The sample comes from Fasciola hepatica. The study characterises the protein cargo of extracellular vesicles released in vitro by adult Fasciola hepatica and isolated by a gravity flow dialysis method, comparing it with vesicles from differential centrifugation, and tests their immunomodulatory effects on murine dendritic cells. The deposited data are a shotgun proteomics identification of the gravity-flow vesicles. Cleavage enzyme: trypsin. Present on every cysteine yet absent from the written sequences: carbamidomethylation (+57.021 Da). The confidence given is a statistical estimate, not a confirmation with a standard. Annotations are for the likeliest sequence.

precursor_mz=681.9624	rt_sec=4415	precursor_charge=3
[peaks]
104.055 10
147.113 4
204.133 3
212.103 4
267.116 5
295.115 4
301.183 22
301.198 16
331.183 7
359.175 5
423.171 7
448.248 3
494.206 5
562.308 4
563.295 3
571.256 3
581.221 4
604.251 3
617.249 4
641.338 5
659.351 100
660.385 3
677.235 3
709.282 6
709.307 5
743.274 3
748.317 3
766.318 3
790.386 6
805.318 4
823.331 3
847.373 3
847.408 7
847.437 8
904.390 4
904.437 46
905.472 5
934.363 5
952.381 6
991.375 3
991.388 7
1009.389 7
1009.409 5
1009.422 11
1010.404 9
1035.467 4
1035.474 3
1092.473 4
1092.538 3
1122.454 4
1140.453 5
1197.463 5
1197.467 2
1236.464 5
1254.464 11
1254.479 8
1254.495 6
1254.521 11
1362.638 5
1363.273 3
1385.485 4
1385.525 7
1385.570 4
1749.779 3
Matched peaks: y1+ +K = 147.11, y2+ +G = 204.13, y3+ +P = 301.18, y4+ +F = 448.25, y6+ +GG = 562.31, y7+ +P = 659.35, y8+ +M = 790.39, y9+ +G = 847.41, y10+ +G = 904.44, y11+ +M = 1035.47, y20+ = 1749.78, b2+ +MY = 295.12, b3+ +Q = 423.17, b4+ +A = 494.21, b7+ +SGA = 709.31, b8+ +G = 766.32, b9+ +G = 823.33, b10+ +E = 952.38, b11+ +G = 1009.41, b12+ +M = 1140.45, b13+ +G = 1197.47, b14+ +G = 1254.50, b15+ +M = 1385.53, b8-H2O+ = 748.32, b9-H2O+ = 805.32, b10-H2O+ = 934.36, b11-H2O+ = 991.39, b12-H2O+ = 1122.45, b14-H2O+ = 1236.46, a2+ = 267.12, int PGG = 212.10, imm M = 104.06
Top hit: MYQASGAGGEGMGGMPGGFPGK
ID confidence: very strong
Alternatives: none in contention
Modified residues: none; Chemical formula: C86H130N24O28S3; Precursor error: +0.3 ppm; Organism: Fasciola hepatica